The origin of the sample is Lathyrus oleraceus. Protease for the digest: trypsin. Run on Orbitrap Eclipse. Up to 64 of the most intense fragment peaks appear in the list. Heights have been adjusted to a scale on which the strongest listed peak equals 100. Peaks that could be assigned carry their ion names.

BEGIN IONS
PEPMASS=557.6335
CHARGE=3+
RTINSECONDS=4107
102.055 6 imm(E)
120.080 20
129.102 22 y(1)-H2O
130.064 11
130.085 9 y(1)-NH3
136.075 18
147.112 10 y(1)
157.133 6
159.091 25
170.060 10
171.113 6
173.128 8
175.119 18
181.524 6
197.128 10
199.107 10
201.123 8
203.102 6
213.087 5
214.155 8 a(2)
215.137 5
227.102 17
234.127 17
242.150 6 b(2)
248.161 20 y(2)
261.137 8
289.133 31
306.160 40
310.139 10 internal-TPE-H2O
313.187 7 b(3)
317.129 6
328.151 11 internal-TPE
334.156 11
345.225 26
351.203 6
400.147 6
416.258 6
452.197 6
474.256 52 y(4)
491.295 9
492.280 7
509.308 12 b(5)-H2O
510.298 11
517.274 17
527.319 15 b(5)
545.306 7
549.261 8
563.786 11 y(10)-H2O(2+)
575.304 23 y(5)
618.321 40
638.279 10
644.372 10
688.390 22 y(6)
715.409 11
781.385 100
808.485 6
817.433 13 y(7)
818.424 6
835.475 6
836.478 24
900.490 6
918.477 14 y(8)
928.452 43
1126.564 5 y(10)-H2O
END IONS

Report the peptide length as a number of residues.
Residue count: 15.

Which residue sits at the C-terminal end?
Residue: lysine (K).

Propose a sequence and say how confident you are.
QLALTPETELTPETK
Est. probability: 0.99

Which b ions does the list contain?
b2, b3 and b5.

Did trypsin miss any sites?
The peptide contains none.